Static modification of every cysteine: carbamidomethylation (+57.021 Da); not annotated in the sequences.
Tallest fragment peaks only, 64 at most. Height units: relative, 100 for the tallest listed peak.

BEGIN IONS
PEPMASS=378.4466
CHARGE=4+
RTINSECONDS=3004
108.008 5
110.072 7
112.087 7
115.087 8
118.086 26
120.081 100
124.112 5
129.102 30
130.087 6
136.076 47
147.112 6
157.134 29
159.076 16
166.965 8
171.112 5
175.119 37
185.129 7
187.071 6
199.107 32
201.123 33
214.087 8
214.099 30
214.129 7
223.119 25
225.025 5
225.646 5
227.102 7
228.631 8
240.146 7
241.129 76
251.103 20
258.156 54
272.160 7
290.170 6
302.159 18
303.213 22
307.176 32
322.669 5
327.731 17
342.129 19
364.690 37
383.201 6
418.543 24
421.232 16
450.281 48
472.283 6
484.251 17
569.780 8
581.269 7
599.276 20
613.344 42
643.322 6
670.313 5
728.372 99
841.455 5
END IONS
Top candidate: TRPEDAIDYFKR, confident
Mods: none | Molecular formula: C67H103N19O21 | Precursor error: -0.2 ppm | Share of listed intensity explained: 73% | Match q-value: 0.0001 | Source protein: 28S rRNA (cytosine-C(5))-methyltransferase (Nsun5, Q8K4F6) | Species: Mus musculus | Measured neutral mass: 1509.757 Da
Fragment assignments: imm. F = 120.081 | y_5 = 728.372 | b_2-NH3 = 241.129 | b_2 = 258.156 | y_3 = 450.281 | imm. Y = 136.076 | y_4 = 613.344 | y_1 = 175.119 | y_5++ = 364.690 | y_4++ = 307.176 | int(PE-CO) = 199.107 | int(AI-CO) = 157.134 | y_10+++ = 418.543 | y_2 = 303.213 | b_5 = 599.276 | int(PED) = 342.129 | b_4 = 484.251 | int(DA-CO) = 159.076 | y_6++ = 421.232 | y_9-H2O++ = 569.780 | int(PE) = 227.102 | b_5-H2O = 581.269 | b_2-H2O = 240.146 | imm. R-NH3 = 112.087 | int(AI) = 185.129 | int(DA) = 187.071 | b_7-H2O++ = 383.201 | y_6 = 841.455 | b_6 = 670.313 | y_3++ = 225.646

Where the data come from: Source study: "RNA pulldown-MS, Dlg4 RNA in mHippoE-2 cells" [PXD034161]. The origin of the sample is Mus musculus. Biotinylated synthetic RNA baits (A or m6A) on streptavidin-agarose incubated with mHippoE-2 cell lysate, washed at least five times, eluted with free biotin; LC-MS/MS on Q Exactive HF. The protein sample was treated with trypsin for digestion. Acquisition instrument: Q Exactive HF.